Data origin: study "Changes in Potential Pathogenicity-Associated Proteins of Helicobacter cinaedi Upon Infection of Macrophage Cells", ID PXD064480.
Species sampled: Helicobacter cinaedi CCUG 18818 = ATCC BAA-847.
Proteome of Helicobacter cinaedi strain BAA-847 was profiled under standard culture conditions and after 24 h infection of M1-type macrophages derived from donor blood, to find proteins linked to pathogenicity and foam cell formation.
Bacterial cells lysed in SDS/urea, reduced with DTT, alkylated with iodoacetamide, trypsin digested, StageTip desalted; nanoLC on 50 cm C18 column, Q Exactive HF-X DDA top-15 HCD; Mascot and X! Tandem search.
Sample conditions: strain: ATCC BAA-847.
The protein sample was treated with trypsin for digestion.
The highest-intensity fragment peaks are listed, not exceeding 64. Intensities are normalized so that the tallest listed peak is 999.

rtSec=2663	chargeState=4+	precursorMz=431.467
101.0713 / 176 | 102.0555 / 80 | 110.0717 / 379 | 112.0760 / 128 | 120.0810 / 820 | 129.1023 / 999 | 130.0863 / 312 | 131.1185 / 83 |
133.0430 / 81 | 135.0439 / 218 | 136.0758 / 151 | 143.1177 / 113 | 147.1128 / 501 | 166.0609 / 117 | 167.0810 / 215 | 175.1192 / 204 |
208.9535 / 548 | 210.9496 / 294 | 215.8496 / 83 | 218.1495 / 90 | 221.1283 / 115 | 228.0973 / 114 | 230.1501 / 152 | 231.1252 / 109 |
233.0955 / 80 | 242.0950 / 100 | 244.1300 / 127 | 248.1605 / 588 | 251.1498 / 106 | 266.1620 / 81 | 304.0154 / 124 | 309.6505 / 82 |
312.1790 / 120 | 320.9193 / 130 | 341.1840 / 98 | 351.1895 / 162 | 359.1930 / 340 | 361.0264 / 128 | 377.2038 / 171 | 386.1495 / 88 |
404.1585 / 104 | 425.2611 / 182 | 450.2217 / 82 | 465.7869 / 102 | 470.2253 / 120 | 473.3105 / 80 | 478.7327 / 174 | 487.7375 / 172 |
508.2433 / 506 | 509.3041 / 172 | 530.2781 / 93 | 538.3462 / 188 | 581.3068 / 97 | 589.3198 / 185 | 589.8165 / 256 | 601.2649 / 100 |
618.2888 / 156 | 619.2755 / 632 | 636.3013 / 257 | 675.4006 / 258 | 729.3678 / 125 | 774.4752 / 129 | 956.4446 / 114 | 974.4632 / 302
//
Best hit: KHTNTFTSGIQMETK, near certain
Intensity explained: 54%
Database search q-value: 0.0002
Peak assignments: y1-H2O 129.1023, imm(F) 120.0810, y5-NH3 619.2755, y2 248.1605, y4 508.2433, y1 147.1128, imm(H) 110.0717, y3-H2O 359.1930, y1-NH3 130.0863, b9 974.4632, y5 636.3013, imm(Q) 101.0713, b9-H2O 2+ 478.7327, b9 2+ 487.7375, y3 377.2038, y5-H2O 618.2888, y2-H2O 230.1501, b6 729.3678, b8-H2O 2+ 450.2217, y5-H2O 2+ 309.6505, b2 266.1620, imm(E) 102.0555